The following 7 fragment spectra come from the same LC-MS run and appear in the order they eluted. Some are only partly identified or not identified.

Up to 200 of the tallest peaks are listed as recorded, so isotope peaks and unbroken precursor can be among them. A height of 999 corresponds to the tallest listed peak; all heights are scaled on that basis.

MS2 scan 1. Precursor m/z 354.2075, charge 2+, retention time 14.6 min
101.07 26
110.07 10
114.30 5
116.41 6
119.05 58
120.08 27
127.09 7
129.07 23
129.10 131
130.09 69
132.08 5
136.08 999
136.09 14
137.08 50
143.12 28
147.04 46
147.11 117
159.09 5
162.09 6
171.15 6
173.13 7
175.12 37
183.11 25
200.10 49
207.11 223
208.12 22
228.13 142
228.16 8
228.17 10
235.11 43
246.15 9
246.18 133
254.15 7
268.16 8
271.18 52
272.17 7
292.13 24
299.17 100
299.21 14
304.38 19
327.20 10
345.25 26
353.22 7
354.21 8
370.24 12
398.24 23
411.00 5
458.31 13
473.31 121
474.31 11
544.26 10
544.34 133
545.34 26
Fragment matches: 136.08 -> imm Y, 207.11 -> a2, 228.13 -> int GAV, 246.18 -> y2, 544.34 -> y6, 129.10 -> y1-H2O, 473.31 -> y5, 147.11 -> y1, 299.17 -> int AGAV, 130.09 -> y1-NH3, 137.08 -> imm Y M+1, 200.10 -> int AGA, 235.11 -> b2, 545.34 -> y6 M+1, 345.25 -> y3, 101.07 -> int AG-CO, 292.13 -> b3, 129.07 -> int AG, 208.12 -> a2 M+1, 474.31 -> y5 M+1, 327.20 -> int GAVV, 228.17 -> y2-H2O
Peptide call: YAGAVVK (confidence 0.90)

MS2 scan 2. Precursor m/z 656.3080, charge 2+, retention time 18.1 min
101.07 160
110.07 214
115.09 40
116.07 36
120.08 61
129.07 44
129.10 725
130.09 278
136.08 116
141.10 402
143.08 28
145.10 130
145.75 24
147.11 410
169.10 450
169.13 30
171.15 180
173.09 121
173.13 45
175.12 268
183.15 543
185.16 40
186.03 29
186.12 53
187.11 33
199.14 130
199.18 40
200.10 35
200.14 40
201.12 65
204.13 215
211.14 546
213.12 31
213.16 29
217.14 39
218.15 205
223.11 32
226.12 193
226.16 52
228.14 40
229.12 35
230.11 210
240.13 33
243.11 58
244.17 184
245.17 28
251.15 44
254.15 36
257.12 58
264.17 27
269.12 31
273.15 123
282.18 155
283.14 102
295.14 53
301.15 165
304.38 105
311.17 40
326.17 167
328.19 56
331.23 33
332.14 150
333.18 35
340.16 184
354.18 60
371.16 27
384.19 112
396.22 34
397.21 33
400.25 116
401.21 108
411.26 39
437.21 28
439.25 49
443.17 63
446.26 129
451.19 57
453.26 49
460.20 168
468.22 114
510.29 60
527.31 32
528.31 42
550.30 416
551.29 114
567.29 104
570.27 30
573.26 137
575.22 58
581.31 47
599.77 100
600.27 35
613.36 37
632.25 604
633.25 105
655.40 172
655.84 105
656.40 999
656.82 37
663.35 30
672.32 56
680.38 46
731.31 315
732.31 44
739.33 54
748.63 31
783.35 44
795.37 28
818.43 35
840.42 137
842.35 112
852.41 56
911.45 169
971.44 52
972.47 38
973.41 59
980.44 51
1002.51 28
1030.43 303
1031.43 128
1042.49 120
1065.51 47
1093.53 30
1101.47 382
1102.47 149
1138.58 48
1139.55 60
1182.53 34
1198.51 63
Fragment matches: -
Peptide call: unassigned

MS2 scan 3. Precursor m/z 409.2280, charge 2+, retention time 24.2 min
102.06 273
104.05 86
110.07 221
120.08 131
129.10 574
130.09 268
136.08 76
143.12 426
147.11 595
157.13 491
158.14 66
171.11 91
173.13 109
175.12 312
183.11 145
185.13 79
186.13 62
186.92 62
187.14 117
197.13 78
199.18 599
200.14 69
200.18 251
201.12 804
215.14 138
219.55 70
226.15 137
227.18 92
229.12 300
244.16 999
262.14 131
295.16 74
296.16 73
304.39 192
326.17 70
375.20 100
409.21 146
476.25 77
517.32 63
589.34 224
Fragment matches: 244.16 -> y2, 201.12 -> a2, 147.11 -> y1, 129.10 -> y1-H2O, 229.12 -> b2, 102.06 -> imm E, 130.09 -> y1-NH3, 589.34 -> y5, 215.14 -> int IT, 226.15 -> y2-H2O, 187.14 -> int IT-CO, 375.20 -> y3, 104.05 -> imm M, 197.13 -> int IT-H2O, 476.25 -> y4
Peptide call: VEITMPK (confidence 0.90)

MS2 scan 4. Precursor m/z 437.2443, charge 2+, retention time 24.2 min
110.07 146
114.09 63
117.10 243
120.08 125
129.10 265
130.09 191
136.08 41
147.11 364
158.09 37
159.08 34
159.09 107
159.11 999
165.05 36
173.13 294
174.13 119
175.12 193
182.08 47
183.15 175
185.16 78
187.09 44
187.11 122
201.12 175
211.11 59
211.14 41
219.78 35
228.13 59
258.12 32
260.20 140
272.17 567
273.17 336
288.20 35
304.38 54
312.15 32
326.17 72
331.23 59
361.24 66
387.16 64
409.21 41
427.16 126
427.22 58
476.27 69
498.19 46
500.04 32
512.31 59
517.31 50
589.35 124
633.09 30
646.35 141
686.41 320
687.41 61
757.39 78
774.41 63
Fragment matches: 147.11 -> y1, 129.10 -> y1-H2O, 130.09 -> y1-NH3, 646.35 -> y5, 260.20 -> y2, 159.09 -> imm W, 757.39 -> y6-NH3, 387.16 -> int EWA, 774.41 -> y6, 228.13 -> b2, 211.11 -> b2-NH3, 331.23 -> y3, 517.31 -> y4
Peptide call: VQEWAIK (confidence 0.95)

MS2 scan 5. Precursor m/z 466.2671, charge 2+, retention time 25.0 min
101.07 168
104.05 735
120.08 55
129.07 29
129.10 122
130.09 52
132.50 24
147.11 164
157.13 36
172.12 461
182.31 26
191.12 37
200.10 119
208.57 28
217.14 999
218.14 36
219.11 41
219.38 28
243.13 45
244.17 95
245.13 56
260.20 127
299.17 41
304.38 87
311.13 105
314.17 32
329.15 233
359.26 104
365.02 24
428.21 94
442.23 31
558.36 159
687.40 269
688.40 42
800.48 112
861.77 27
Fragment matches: 217.14 -> a2, 104.05 -> imm M, 687.40 -> y6, 329.15 -> int EAQ, 101.07 -> imm Q, 147.11 -> y1, 558.36 -> y5, 260.20 -> y2, 129.10 -> y1-H2O, 200.10 -> int AQ, 800.48 -> y7, 311.13 -> int EAQ-H2O, 359.26 -> y3, 244.17 -> y4 2+, 428.21 -> int EAQV, 245.13 -> b2, 130.09 -> y1-NH3, 243.13 -> int LE, 688.40 -> y6 M+1, 299.17 -> int AQV, 218.14 -> a2 M+1, 314.17 -> int LEA, 442.23 -> int LEAQ
Peptide call: MLEAQVLK (confidence 0.99)

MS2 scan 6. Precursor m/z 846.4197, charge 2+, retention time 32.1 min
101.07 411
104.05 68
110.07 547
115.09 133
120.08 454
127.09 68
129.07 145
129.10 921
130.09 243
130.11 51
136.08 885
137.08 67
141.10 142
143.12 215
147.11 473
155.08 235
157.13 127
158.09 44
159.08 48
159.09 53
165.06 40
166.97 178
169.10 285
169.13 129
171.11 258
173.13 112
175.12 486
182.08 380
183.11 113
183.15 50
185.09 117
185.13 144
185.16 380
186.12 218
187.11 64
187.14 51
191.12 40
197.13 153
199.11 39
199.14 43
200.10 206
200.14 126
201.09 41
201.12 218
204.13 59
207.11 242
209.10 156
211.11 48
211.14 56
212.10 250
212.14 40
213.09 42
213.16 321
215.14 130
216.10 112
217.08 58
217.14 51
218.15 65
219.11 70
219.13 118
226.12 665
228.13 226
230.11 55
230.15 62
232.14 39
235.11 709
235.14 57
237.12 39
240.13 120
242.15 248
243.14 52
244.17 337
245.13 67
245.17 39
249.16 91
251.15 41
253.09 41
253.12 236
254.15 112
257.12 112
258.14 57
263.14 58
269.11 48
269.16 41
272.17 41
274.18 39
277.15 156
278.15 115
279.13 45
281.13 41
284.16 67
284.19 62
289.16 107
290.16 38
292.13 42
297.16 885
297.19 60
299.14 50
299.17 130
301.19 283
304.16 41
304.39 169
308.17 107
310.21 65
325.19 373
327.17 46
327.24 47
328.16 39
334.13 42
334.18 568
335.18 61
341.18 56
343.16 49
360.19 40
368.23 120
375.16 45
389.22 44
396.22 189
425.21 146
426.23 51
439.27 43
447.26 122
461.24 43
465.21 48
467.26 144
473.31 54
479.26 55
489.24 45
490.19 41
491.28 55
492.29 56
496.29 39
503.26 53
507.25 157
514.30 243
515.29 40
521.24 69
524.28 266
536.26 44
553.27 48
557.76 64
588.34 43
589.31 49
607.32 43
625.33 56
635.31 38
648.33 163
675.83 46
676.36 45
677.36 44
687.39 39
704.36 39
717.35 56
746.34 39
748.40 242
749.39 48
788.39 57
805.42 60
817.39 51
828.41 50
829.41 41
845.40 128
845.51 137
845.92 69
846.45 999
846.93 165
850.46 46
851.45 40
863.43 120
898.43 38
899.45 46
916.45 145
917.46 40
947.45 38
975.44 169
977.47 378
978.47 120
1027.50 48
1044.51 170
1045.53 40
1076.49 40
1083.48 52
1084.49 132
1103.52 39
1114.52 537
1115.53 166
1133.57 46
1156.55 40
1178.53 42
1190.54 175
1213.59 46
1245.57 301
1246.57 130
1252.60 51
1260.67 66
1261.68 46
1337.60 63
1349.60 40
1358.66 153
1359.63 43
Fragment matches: 136.08 -> imm Y, 235.11 -> b2, 334.18 -> b3, 110.07 -> imm H, 1114.52 -> y9, 175.12 -> y1, 977.47 -> y8, 1245.57 -> y10, 514.30 -> y4, 748.40 -> y6, 207.11 -> a2, 1115.53 -> y9 M+1, 1358.66 -> y11, 1246.57 -> y10 M+1, 447.26 -> b4, 863.43 -> y7, 978.47 -> y8 M+1, 104.05 -> imm M, 137.08 -> imm Y M+1, 557.76 -> y9 2+, 284.19 -> int AVL, 335.18 -> b3 M+1, 489.24 -> y8 2+, 158.09 -> y1-NH3, 1178.53 -> b10, 304.16 -> y2, 496.29 -> y4-H2O
Peptide call: YAVLMHNDAYPLER (confidence 0.90)

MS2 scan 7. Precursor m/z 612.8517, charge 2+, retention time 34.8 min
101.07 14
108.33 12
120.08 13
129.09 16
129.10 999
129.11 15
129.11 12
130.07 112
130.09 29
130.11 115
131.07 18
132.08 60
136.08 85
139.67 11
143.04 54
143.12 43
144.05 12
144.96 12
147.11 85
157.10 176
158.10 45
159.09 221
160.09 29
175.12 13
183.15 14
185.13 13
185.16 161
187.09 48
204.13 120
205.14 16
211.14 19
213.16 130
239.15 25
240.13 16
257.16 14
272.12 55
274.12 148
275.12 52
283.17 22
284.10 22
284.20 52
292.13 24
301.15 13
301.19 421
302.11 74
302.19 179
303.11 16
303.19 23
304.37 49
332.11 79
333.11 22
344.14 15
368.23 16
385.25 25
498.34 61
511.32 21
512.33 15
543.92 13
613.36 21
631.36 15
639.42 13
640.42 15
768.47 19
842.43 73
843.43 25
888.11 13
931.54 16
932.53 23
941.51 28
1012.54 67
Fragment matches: 185.16 -> a2, 213.16 -> b2, 842.43 -> y7, 1012.54 -> y9, 498.34 -> y4, 284.20 -> b3, 941.51 -> y8, 385.25 -> y3, 843.43 -> y7 M+1, 368.23 -> y3-NH3, 175.12 -> y1, 129.11 -> imm R
Peptide call: VLAVNDDLPIR (confidence 0.85)

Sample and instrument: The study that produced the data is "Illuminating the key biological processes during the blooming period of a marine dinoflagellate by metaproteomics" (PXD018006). Sample source (organism): Prorocentrum donghaiense. Recorded for this sample: material: cells (field phytoplankton); setting: coastal sea, dinoflagellate bloom area; extract: tryptic peptides, high-pH reversed-phase fraction. Proteolytic enzyme: trypsin. Measured on Q Exactive HF (HCD).